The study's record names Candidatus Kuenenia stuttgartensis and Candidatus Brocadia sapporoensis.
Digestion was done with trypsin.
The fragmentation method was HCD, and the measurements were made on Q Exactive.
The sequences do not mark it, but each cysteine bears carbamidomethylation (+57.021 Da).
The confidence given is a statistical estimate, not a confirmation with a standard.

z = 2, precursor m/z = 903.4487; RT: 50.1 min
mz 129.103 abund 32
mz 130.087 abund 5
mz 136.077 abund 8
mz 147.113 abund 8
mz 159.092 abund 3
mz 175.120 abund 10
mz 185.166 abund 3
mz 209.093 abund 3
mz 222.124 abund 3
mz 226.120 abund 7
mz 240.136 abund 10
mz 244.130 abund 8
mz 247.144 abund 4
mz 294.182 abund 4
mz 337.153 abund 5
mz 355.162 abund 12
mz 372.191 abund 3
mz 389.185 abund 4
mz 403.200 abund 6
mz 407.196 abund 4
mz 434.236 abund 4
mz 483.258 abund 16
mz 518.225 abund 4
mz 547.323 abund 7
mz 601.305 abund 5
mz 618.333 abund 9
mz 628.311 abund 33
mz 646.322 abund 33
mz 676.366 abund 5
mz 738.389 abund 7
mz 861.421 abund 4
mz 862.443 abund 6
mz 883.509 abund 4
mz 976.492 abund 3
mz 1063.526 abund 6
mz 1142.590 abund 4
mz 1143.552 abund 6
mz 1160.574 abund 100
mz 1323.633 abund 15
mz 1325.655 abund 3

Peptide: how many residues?
The peptide is 15 residues long.

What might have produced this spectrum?
(pyro)-QKDKYPSNWELSTAR
Assignment confidence: very high

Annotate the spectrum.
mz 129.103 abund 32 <?>
mz 130.087 abund 5 <?>
mz 136.077 abund 8 <immonium Y>
mz 147.113 abund 8 <?>
mz 159.092 abund 3 <immonium W>
mz 175.120 abund 10 <y1>
mz 185.166 abund 3 <?>
mz 209.093 abund 3 <?>
mz 222.124 abund 3 <b2-H2O>
mz 226.120 abund 7 <?>
mz 240.136 abund 10 <b2>
mz 244.130 abund 8 <int(KD)>
mz 247.144 abund 4 <?>
mz 294.182 abund 4 <?>
mz 337.153 abund 5 <b3-H2O>
mz 355.162 abund 12 <b3>
mz 372.191 abund 3 <?>
mz 389.185 abund 4 <?>
mz 403.200 abund 6 <?>
mz 407.196 abund 4 <b7-NH3²⁺>
mz 434.236 abund 4 <y4>
mz 483.258 abund 16 <b4>
mz 518.225 abund 4 <?>
mz 547.323 abund 7 <y5>
mz 601.305 abund 5 <?>
mz 618.333 abund 9 <?>
mz 628.311 abund 33 <b5-H2O>
mz 646.322 abund 33 <b5>
mz 676.366 abund 5 <y6>
mz 738.389 abund 7 <?>
mz 861.421 abund 4 <?>
mz 862.443 abund 6 <y7>
mz 883.509 abund 4 <?>
mz 976.492 abund 3 <y8>
mz 1063.526 abund 6 <y9>
mz 1142.590 abund 4 <?>
mz 1143.552 abund 6 <y10-NH3>
mz 1160.574 abund 100 <y10>
mz 1323.633 abund 15 <y11>
mz 1325.655 abund 3 <?>

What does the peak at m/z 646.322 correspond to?
m/z 646.322: b5, the first 5 residues (QKDKY), charge 1+.

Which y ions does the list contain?
y1, y4, y5, y6, y7, y8, y9, y10 and y11.

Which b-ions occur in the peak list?
b2, b3, b4 and b5.